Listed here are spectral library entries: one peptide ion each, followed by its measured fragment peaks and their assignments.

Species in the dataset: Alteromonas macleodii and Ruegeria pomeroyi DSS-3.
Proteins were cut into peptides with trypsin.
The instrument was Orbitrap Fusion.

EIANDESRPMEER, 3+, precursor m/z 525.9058
155.081 2
157.133 2
158.092 7 y1-NH3
159.076 2
169.060 3
169.133 3
170.117 6
173.128 5
175.104 1
175.119 29 y1
183.076 3
183.112 3
186.087 10 internal AN
197.128 60
200.103 4
201.124 3
215.139 68 a2
217.081 3 internal ES
225.124 9 b2-H2O
227.113 3
230.077 5 internal ND
243.133 7 b2
244.140 2 internal SR
245.077 3 internal DE
268.165 2
269.124 2
284.088 3
284.160 4
286.150 1 y2-H2O
287.135 3 y2-NH3
296.160 4 b3-H2O
301.115 5 internal AND
304.161 47 y2
331.150 5 y5²⁺
358.142 1 internal PME
365.181 6
367.124 1
385.134 3
400.691 1 y6-NH3²⁺
409.203 4 y6²⁺
410.165 1
433.206 4 y3
452.719 42 y7²⁺
460.227 1
475.226 3
488.293 3
496.838 1
508.236 12 y8-H2O²⁺
517.241 39 y8²⁺
557.236 3
564.245 3 y4
565.745 4 y9-H2O²⁺
574.753 35 y9²⁺
579.742 1
586.318 3
601.274 4
601.378 3
602.255 3
614.253 3
614.753 4
615.251 4
623.261 20 y10-NH3²⁺
631.774 45 y10²⁺
637.258 6
644.271 3 y5-NH3
649.776 3
650.306 4
658.283 2 y11-H2O²⁺
658.779 24 y11-NH3²⁺
661.295 30 y5
667.292 100 y11²⁺
672.779 11
673.283 12
687.866 1
688.854 1
689.363 3
723.835 3 y12²⁺
729.815 1
730.318 4
748.452 1
786.437 2
800.372 3 y6-NH3
844.405 1
845.352 3
849.492 4
850.452 3
852.392 2
887.396 7 y7-NH3
934.438 1
959.392 4
1002.428 3
1013.398 2
1016.447 4 y8-NH3
1030.420 9
1088.437 2
1131.472 3 y9-NH3
1159.466 4
1160.453 2
1161.487 1
1177.475 1
Confidence: secure

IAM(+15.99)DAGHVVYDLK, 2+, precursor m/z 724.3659
152.057 73
155.081 7
157.133 24 a2
175.119 44
181.060 6
185.128 31 b2
185.164 14
192.077 35
195.087 3
197.128 6
198.087 6
201.123 10
213.160 11
215.139 10
216.088 51
219.079 7
225.098 9
226.082 8
229.118 26
232.083 15
242.186 10 y2-H2O
243.109 14
245.077 10
260.197 100 y2
263.069 11
270.108 7
290.052 6
294.152 9
311.171 8
332.162 6 b3
334.107 14 internal AM(+15.99)D
358.160 23
375.224 15 y3
378.165 8 internal VYD
381.151 8 internal DAGH
405.143 6 internal AM(+15.99)DA
412.042 12
447.192 8 b4
454.231 6 b5-CH4SO
479.228 6
480.216 11
486.240 3
492.068 18
538.289 23 y4
544.297 10
558.788 3 y10²⁺
563.256 9
579.288 6
599.227 3
599.329 3
600.308 27 y11-CH4SO²⁺
608.819 22
609.318 41
632.302 14 y11²⁺
634.296 8
635.824 14 y12-CH4SO²⁺
637.356 27 y5
648.307 11 b7-CH4SO
662.323 5
667.826 18 y12²⁺
671.312 9
684.315 7 a7
692.364 18 parent-CH4SO²⁺
698.293 7
712.306 16 b7
714.363 7
714.861 11
715.360 12 parent-H2O²⁺
726.329 6
733.357 6
736.422 17 y6
747.374 14 b8-CH4SO
783.379 7 a8
811.377 18 b8
820.399 8
829.421 7
846.445 13 b9-CH4SO
849.391 6
857.380 9
873.487 11 y7
874.479 3
910.445 9 b9
930.501 32 y8
933.488 8
940.424 10
957.477 8
1001.537 14 y9
1004.409 9
1011.453 7
1075.455 7
1091.553 13
1116.563 24 y10
1124.523 22
1188.531 21 b11
1199.600 11 y11-CH4SO
1237.561 6
1263.603 7 y11
1270.637 8 y12-CH4SO
1271.636 11 y12-CH4SO M+1
1289.634 3
Confidence: secure

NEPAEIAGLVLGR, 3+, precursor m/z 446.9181
155.081 4
157.061 4
157.133 12 internal IA-CO
158.092 23 y1-NH3
159.076 3
159.091 3
167.055 6
169.097 32 internal PA
170.117 3
171.077 2
171.112 18 internal GL
172.107 3
173.092 4 internal AE-CO
175.119 87 y1
181.061 5
183.149 12
185.128 16 internal IA
185.164 27 internal LV-CO
186.123 4
187.108 3
187.144 3
191.116 3
193.096 3
195.088 5
197.128 22
198.087 3
199.071 7
199.180 42
200.139 3
201.087 7 internal AE
201.123 7
204.134 3
213.160 7 internal LV
215.113 19 y2-NH3
215.138 11
216.098 23 a2
217.138 3
226.081 12 b2-H2O
227.175 17
232.140 35 y2
242.150 5 internal IAG
244.093 17 b2
246.156 6
270.145 6
270.181 15 internal GLV
271.177 6
288.202 13
298.139 67 internal EPA
328.197 13 y3-NH3
341.144 5 b3
343.208 7
343.996 4
345.224 100 y3
358.208 7
359.030 21
359.242 11
360.028 44
361.026 39
383.227 5
411.224 17 internal PAEI
444.293 96 y4
472.323 6
487.300 5
500.290 24
518.256 5
524.198 5 b5-NH3
541.224 25 b5
548.316 5
556.831 96
557.324 62
613.372 39
614.396 82 y6
624.372 5
654.305 13 b6
666.406 14
685.432 31 y7
701.904 5
782.371 4 b8
783.367 5
911.516 6
927.556 5 y9
939.519 6
982.532 5
Confidence: secure

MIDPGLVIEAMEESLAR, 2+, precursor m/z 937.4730
155.081 26 internal PG
171.112 3 internal GL
172.116 10
175.118 12 y1
185.091 4 internal DP-CO
185.164 5 internal LV-CO
201.086 2 internal EA
213.086 9 internal DP
213.159 5 internal LV
215.138 2 internal IE-CO
217.136 44 a2
229.118 3 internal ID
240.170 11
243.133 4 internal IE
245.131 11 b2
246.156 5 y2
252.097 4
254.149 2
268.164 52 internal PGL
270.107 31 internal DPG
270.180 3 internal GLV
285.193 3
313.192 2
314.169 3 internal IEA
339.237 24
342.207 2
354.164 2
355.197 13
359.238 3 y3
360.157 17 b3
365.180 3
367.232 37 internal PGLV
371.211 2
383.191 22 internal IDPG
399.205 3
428.217 6
446.271 15 y4
452.322 4
454.264 4
461.167 2 internal EAME
478.266 2
480.317 9 internal PGLVI
482.259 17
496.220 2 b5-H2O
496.285 3
498.276 3
514.231 13 b5
575.315 12 y5
577.329 1
595.343 7
599.320 2 a6
609.365 4
611.354 2
613.293 6
627.315 15 b6
680.397 4
704.354 13 y6
724.381 3
726.383 14 b7
728.378 2
733.355 2
748.891 2 y14-H2O²⁺
757.897 10 y14²⁺
758.396 16 y14²⁺ M+1
795.419 2
811.430 1
835.395 21 y7
837.390 2
839.463 2 b8
906.431 40 y8
926.455 2
1017.462 5 y9-H2O
1019.482 1
1035.473 60 y9
1038.455 2
1061.532 2
1085.600 2
1101.522 2
1131.546 2
1148.557 100 y10
1192.587 2
1229.612 2 y11-H2O
1230.611 2 y11-H2O M+1
1247.625 70 y11
1263.619 2
1360.715 10 y12
1361.711 10 y12 M+1
1364.674 3
1417.732 12 y13
1498.782 2
1514.781 33 y14
1515.784 37 y14 M+1
1629.815 11 y15
Confidence: secure

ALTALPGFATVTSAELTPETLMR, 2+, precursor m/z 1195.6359
155.082 4 internal PG
157.134 3 a2
169.097 2
173.093 4 internal TA
175.119 8 y1
185.128 9 b2
185.165 3
204.134 2
211.143 2 internal LP
213.160 8
226.119 3
241.155 2
242.151 2
243.134 2 internal EL
256.167 2
268.166 26 b3-H2O
286.149 2
286.176 21 b3
302.149 7 internal PGF
329.219 2 a4
339.203 39 b4-H2O
354.237 2
357.174 2
357.214 32 b4
373.188 9 internal PGFA
407.263 2
425.277 6
442.303 8 a5
452.285 7 b5-H2O
456.224 8
470.297 9 b5
474.234 3 internal PGFAT
520.291 3 y4
555.293 8
573.302 4 internal PGFATV
656.346 26
674.354 3
746.391 24 y6
847.432 10 y7
960.518 9 y8
960.984 10 y18²⁺
1012.528 8
1089.561 8 y9
1121.529 3
1160.583 12 y10
1228.611 8
1247.636 13 y11
1348.684 33 y12
1349.661 13
1391.675 7
1447.752 13 y13
1540.644 4
1548.807 19 y14
1549.788 10
1619.828 22 y15
1648.767 4
1766.878 3 y16
1823.883 12
1876.943 4
1902.949 8 y18-H2O
1920.984 100 y18
1922.888 15
Confidence: secure